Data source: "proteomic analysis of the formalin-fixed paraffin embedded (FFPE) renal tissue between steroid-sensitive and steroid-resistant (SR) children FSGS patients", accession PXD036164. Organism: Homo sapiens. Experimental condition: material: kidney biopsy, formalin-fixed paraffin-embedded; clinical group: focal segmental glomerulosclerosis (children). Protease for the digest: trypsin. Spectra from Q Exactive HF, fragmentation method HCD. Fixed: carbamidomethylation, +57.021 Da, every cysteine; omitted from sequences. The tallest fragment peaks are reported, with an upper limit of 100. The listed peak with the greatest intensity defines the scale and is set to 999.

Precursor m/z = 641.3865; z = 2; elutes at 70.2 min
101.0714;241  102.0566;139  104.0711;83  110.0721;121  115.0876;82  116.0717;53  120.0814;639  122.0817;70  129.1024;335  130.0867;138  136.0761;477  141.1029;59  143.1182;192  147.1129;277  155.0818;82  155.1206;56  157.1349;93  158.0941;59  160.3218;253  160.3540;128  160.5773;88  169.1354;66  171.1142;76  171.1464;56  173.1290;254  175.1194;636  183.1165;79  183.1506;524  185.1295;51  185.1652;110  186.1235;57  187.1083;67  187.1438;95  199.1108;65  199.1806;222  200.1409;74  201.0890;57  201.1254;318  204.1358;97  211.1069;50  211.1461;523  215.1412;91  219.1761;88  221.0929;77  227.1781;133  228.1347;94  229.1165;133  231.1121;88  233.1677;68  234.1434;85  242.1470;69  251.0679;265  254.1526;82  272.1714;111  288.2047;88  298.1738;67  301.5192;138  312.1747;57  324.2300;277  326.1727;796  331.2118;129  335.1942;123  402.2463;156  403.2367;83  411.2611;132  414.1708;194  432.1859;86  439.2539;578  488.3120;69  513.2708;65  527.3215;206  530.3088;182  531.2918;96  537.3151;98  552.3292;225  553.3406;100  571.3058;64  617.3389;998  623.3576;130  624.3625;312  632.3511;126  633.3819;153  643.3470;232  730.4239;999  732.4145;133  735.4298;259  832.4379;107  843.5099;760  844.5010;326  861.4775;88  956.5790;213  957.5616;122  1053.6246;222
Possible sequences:
1. (fo)-SLPLLLSQAGVR | fairly high
PTMs: formylation on the N-terminus
Theoretical neutral mass: 1280.7452 Da
Mass error: +10.3 ppm
Bonds covered: 9 of 11
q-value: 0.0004
Protein: N-sulphoglucosamine sulphohydrolase (SGSH, P51688)
Protein positions: 106-117
Taxon: Homo sapiens
Observed mass: 1280.758 Da
Assignments: [(730.4239, "y7"), (617.3389, "y6"), (326.1727, "b3"), (843.5099, "y8"), (175.1194, "y1"), (439.2539, "b4"), (201.1254, "a2"), (324.2300, "int(LPL)"), (101.0714, "immonium Q"), (552.3292, "b5"), (1053.6246, "y10"), (956.5790, "y9"), (527.3215, "y10^2"), (530.3088, "y5"), (402.2463, "y4"), (229.1165, "b2"), (411.2611, "a4"), (331.2118, "y3"), (228.1347, "int(AGV)"), (298.1738, "a3"), (513.2708, "y5-NH3"), (158.0941, "y1-NH3"), (211.1069, "b2-H2O")]